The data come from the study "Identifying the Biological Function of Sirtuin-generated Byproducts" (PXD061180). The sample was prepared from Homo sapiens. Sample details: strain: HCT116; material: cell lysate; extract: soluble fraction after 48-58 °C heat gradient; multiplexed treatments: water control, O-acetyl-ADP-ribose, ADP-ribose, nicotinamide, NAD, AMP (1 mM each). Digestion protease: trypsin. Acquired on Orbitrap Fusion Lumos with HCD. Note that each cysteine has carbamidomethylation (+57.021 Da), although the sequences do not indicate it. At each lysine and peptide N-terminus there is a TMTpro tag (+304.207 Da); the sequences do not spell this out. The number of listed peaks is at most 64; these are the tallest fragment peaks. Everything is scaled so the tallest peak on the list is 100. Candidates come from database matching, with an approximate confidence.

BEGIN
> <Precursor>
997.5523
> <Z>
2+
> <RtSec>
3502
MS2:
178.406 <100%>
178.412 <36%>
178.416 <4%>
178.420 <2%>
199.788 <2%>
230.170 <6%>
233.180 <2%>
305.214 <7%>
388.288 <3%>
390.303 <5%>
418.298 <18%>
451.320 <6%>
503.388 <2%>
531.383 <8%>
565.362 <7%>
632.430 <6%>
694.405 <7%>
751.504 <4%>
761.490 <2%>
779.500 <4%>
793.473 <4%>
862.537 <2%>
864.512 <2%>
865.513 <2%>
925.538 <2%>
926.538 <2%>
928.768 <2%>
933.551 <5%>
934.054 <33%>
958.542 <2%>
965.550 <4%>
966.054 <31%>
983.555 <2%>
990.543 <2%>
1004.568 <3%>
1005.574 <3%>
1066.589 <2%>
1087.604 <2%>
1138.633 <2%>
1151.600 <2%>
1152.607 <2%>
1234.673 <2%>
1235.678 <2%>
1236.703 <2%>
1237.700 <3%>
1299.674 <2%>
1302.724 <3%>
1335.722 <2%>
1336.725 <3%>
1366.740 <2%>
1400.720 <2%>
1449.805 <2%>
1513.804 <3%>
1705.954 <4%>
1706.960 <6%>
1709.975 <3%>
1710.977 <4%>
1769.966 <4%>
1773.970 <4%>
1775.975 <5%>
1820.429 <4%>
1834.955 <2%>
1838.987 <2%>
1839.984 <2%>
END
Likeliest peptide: LLTFM[Oxidation]GM[Oxidation]AVENK, probability 0.99
Elemental formula: C76[13C]14H150N16[15N]4O25S2
Calculated mass: 1993.0874 Da
Precursor error: +1.4 ppm
Backbone bonds with an ion: 11 of 11
Taxon: Homo sapiens
Fragment matches: whole tag (305.214) | a1 (390.303) | b1 (418.298) | y1 (451.320) | a2 (503.388) | b2 (531.383) | y2 (565.362) | b3 (632.430) | y3 (694.405) | a4 (751.504) | b4-H2O (761.490) | b4 (779.500) | y4 (793.473) | b5-CH4SO (862.537) | y5 (864.512) | y5 isotope (865.513) | b5 (926.538) | b6-H2O (965.550) | b6 (983.555) | y7-CH4SO (1004.568) | y7-CH4SO isotope (1005.574) | b7-CH4SO (1066.589) | y8-CH4SO (1151.600) | y8-CH4SO isotope (1152.607) | b9-CH4SO (1236.703)